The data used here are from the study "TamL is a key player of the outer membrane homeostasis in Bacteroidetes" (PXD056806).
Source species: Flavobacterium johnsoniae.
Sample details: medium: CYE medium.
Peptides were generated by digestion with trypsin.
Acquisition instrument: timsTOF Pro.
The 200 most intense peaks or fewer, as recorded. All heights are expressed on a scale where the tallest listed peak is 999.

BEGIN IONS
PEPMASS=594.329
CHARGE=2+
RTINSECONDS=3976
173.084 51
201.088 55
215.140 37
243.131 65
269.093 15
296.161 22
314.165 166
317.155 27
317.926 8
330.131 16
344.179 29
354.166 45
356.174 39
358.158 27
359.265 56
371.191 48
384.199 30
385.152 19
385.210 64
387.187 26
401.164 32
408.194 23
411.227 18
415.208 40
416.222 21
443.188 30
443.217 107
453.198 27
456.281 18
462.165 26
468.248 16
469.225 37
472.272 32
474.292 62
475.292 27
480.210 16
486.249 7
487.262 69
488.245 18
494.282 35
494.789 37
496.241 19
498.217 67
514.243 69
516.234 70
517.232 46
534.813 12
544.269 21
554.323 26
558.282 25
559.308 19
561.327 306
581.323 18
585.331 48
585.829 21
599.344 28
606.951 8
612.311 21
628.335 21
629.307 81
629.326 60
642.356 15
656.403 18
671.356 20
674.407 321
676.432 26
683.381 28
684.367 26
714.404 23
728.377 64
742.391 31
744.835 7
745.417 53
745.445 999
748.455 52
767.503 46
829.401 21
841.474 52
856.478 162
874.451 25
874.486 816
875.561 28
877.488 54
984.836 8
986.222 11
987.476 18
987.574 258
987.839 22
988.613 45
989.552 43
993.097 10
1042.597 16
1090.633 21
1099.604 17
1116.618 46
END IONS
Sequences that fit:
1) AEIEAISDLVK	99%
Mods: none; Chemical formula: C52H90N12O19; Explained intensity: 62%; Bond coverage: 8 of 10; Source protein: Isoleucine--tRNA ligase (ileS, A0A1M5S454); Protein's organism: Flavobacterium johnsoniae; Precursor neutral mass: 1186.643 Da
Fragment matches: 201.088 [b2] | 296.161 [b3-H2O] | 314.165 [b3] | 359.265 [y3] | 387.187 [internal-AISD] | 443.217 [b4] | 456.281 [y4-H2O] | 474.292 [y4] | 475.292 [y4 isotope] | 494.282 [y9²⁺] | 496.241 [b5-H2O] | 514.243 [b5] | 561.327 [y5] | 585.331 [prec-H2O²⁺] | 585.829 [prec-H2O²⁺ isotope] | 656.403 [y6-H2O] | 674.407 [y6] | 745.445 [y7] | 829.401 [b8] | 856.478 [y8-H2O] | 874.486 [y8] | 987.574 [y9] | 1099.604 [y10-NH3] | 1116.618 [y10]